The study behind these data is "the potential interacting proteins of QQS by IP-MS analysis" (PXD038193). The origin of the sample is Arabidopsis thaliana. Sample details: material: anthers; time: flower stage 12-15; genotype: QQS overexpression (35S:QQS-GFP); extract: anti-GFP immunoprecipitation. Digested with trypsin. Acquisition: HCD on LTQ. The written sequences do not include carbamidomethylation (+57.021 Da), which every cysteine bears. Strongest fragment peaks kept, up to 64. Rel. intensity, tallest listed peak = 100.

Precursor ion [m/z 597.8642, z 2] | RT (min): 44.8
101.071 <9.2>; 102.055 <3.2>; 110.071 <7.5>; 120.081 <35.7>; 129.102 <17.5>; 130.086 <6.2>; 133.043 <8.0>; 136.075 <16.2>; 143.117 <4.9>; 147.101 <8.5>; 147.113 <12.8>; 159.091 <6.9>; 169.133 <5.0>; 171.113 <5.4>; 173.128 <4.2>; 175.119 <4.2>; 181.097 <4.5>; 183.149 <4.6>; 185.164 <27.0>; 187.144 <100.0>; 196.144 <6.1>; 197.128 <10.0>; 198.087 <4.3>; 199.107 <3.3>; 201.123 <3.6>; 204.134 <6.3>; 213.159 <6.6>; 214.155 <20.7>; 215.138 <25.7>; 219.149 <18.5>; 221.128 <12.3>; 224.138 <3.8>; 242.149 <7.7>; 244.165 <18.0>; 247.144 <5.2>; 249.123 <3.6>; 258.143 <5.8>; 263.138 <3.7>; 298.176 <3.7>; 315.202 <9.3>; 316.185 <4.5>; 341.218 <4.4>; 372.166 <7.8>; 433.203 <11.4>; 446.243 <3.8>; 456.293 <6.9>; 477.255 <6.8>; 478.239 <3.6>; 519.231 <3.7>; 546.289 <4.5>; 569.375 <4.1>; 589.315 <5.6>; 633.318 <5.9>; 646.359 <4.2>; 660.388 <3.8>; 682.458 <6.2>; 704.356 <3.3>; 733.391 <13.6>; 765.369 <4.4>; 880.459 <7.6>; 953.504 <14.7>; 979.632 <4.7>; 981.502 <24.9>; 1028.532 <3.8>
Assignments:
- y1 +R, 175.12
- y4 +PAL, 456.29
- y5 +I, 569.38
- y6 +L, 682.46
- y9 +PTV, 979.63
- b2-H2O, 198.09
- a1, 101.07
Top candidate: QSPTVLIPALR
Probability correct: 0.80
Observed mass: 1193.714 Da